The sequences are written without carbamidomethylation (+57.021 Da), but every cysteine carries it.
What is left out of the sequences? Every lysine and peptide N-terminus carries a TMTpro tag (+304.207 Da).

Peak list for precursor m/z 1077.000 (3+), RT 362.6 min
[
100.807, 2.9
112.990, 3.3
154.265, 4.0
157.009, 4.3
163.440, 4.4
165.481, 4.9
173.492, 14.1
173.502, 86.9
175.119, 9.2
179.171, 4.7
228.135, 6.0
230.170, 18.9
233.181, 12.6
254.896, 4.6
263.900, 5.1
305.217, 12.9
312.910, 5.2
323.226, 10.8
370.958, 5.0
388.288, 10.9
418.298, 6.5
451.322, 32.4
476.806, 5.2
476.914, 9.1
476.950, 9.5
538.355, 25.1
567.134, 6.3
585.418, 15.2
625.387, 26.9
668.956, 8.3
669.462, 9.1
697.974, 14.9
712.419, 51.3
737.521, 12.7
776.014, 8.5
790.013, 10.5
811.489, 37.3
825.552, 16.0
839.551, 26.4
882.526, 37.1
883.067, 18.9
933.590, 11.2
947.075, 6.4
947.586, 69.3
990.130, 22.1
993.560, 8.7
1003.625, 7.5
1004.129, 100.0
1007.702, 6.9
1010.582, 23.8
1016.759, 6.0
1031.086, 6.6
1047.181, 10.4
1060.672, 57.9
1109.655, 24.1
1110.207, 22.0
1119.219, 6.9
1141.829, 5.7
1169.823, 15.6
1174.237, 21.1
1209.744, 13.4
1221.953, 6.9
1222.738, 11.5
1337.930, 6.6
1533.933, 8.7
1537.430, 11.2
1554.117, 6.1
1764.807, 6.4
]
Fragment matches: y1 (451.322); y2 (538.355); y3 (625.387); y4 (712.419); y5 (811.489); y6 (882.526); y7 (1010.582); y8 (1109.655); y9 (1222.738); b1 (737.521); b2 (1169.823); b2++ (585.418); b4++ (669.462); b5++ (697.974); b7++ (790.013); b8++ (839.551); b9++ (883.067); b10++ (947.586); b11++ (1004.129); b12++ (1060.672); b13++ (1110.207); b14++ (1174.237); b15++ (1209.744); y7-NH3 (993.560); a2 (1141.829); internal-VQ (228.135); whole tag (305.217)
Plausible peptides:
- KKPAGPSVSELIVQAVSSSK (99%)
PTMs: only the fixed ones
Formula: C120[13C]28H254N28[15N]8O41
Matched intensity: 63%
Bond coverage: 17 of 19
Taxon: Mus musculus
Observed mass: 3227.978 Da
Order taken from the database: P3-A4, P6-S7

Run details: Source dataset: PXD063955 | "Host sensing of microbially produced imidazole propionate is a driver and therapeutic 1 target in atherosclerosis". Source species: Mus musculus. Proteins were proteolysed with trypsin. How were the spectra acquired? On Orbitrap Fusion, using HCD.